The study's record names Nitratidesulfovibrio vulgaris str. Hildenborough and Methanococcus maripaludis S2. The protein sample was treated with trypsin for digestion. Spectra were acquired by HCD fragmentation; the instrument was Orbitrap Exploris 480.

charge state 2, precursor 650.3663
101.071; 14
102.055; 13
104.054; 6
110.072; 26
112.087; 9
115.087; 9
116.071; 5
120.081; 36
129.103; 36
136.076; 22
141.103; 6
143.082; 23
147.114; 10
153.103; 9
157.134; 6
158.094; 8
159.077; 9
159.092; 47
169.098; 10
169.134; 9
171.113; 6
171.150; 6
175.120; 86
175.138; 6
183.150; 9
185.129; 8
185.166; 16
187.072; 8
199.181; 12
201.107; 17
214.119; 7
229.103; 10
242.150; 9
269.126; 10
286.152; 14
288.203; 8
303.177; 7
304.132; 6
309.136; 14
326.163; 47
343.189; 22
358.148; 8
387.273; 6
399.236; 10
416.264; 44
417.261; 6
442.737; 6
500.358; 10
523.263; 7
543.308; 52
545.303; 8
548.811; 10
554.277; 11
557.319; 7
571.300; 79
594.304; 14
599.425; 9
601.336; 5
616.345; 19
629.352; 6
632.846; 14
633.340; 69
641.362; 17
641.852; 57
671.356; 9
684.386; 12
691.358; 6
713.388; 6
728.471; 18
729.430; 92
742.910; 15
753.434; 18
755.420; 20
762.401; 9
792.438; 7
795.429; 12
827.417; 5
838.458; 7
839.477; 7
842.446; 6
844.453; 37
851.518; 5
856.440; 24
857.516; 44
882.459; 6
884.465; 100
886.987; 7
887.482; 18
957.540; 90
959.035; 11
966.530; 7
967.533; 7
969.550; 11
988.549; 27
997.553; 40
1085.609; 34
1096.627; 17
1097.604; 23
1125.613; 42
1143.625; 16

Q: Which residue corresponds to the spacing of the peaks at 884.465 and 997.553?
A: A difference of 113.088 is observed; it matches leucine or isoleucine (L/I), residue mass 113.084.

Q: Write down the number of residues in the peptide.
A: Its length is 10 residues.

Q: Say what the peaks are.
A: 175.120 -> y1 +R | 303.177 -> y2 +Q | 416.264 -> y3 +L | 545.303 -> y4 +E | 616.345 -> y5 +A | 729.430 -> y6 +L | 844.453 -> y7 +D | 957.540 -> y8 +L | 557.319 -> y9^2 +R | 343.189 -> b2 +WR | 571.300 -> b4 +LD | 684.386 -> b5 +L | 755.420 -> b6 +A | 884.465 -> b7 +E | 442.737 -> b7^2 | 997.553 -> b8 +L | 1125.613 -> b9 +Q | 158.094 -> y1-NH3 | 286.152 -> y2-NH3 | 399.236 -> y3-NH3 | 827.417 -> y7-NH3 | 1096.627 -> y9-NH3 | 548.811 -> y9-NH3^2 | 326.163 -> b2-NH3 | 554.277 -> b4-NH3 | 543.308 -> a4 | 969.550 -> a8 | 641.362 -> p-H2O^2 | 641.852 -> p-NH3^2 | 157.134 -> int. LA-CO | 185.129 -> int. LA | 242.150 -> int. LQ | 101.071 -> Imm-Q | 102.055 -> Imm-E | 112.087 -> Imm-R-NH3 | 159.092 -> Imm-W

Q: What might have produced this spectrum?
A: WRLDLAELQR
Estimated confidence: confident, 99%